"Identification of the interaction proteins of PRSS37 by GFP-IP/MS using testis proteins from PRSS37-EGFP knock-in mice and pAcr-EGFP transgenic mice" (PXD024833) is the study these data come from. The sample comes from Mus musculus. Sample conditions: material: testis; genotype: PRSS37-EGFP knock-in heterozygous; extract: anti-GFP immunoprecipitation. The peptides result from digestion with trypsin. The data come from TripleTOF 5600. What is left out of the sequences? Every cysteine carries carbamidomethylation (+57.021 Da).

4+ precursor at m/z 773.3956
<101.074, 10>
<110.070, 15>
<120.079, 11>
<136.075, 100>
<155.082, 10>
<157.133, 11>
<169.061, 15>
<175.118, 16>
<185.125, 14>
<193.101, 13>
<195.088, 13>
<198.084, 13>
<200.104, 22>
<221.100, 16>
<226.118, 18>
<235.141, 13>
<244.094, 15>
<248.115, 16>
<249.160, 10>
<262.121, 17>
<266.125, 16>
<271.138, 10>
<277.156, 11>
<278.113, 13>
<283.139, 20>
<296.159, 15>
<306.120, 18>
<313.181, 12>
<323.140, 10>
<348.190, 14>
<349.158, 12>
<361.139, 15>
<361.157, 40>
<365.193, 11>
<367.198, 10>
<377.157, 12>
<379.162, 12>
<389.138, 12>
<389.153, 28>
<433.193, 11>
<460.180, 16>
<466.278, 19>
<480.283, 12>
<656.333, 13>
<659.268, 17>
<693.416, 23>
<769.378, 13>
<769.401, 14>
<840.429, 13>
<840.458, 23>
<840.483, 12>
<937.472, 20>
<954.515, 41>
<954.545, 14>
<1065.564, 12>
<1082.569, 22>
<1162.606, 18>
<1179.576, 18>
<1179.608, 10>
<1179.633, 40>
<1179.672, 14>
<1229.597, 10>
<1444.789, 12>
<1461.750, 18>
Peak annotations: 175.118 y1 +R; 466.278 y3 +YK; 693.416 y5 +NI; 840.483 y6 +F; 954.515 y7 +N; 1082.569 y8 +Q; 1179.633 y9 +P; 1461.750 y12 +PAN; 244.094 b3 +EGG; 937.472 y7-NH3; 1065.564 y8-NH3; 1162.606 y9-NH3; 169.061 b2-H2O; 389.153 b4-H2O; 460.180 b5-H2O; 659.268 b7-H2O; 195.088 internal-HG; 200.104 internal-AQ; 226.118 internal-PQ; 249.160 internal-LY-CO; 262.121 internal-NF; 266.125 internal-QH; 277.156 internal-LY; 278.113 internal-GGY; 283.139 internal-PAN; 348.190 internal-ALY; 365.193 internal-VQH; 110.070 immonium H; 120.079 immonium F; 136.075 immonium Y
Potential peptides:
- EGGYAQALALYVQHGAPANPQNFNIYKR (0.90)
Molecular formula: C140H208N40O40; Error: +2.0 ppm; Matched intensity: 57%; Source protein: Intraflagellar transport protein 172 homolog (Ift172, Q6VH22); Observed mass: 3089.553 Da; Residues whose order the peaks leave open: E1-G3, Y4-A16, P17-N19, N24-I25, Y26-K27